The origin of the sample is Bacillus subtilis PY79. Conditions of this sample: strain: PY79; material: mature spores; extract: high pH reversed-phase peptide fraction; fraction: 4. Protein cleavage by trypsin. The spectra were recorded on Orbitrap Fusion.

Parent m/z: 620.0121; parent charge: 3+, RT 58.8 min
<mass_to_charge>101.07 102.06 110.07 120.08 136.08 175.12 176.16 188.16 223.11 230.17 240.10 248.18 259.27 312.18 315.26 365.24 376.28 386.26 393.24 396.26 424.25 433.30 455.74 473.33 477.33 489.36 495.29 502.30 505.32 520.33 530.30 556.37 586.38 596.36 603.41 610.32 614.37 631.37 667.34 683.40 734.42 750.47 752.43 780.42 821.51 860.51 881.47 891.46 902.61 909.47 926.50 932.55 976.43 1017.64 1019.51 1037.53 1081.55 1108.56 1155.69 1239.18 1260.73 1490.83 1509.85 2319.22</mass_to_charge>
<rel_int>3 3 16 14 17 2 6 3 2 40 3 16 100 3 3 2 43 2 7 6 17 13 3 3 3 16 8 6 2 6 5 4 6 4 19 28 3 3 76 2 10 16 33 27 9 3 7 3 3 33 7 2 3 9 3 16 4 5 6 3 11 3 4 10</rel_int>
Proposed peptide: [+229.1629]-GHAN[+0.9840]GLEQAFNLK[+229.1629] (confident)
Mods: a TMT 6/10/11-plex tag on the N-terminus, deamidation on N4 and a TMT 6/10/11-plex tag on K13
Calculated mass: 1857.0150 Da
Error: -0.3 ppm
Explained intensity: 60%
Bond coverage: 11 of 12
Protein match: Sporulation-specific N-acetylmuramoyl-L-alanine amidase (cwlC, Q06320)
Organism: Bacillus subtilis
Observed mass: 1857.014 Da
Order not fixed by the main ion series: G1-H2
Interpreted peaks:
- Imm-Q, 101.07
- Imm-E, 102.06
- Imm-H, 110.07
- Imm-F, 120.08
- intact tag, 230.17
- y1, 376.28
- a2, 396.26
- b2, 424.25
- y2, 489.36
- b3, 495.29
- y3-NH3, 586.38
- y3, 603.41
- b4, 610.32
- b5, 667.34
- y4, 750.47
- a6, 752.43
- b6, 780.42
- y5, 821.51
- a7, 881.47
- b7-H2O, 891.46
- b7, 909.47
- y6-NH3, 932.55
- b8-H2O, 1019.51
- b8, 1037.53
- b9, 1108.56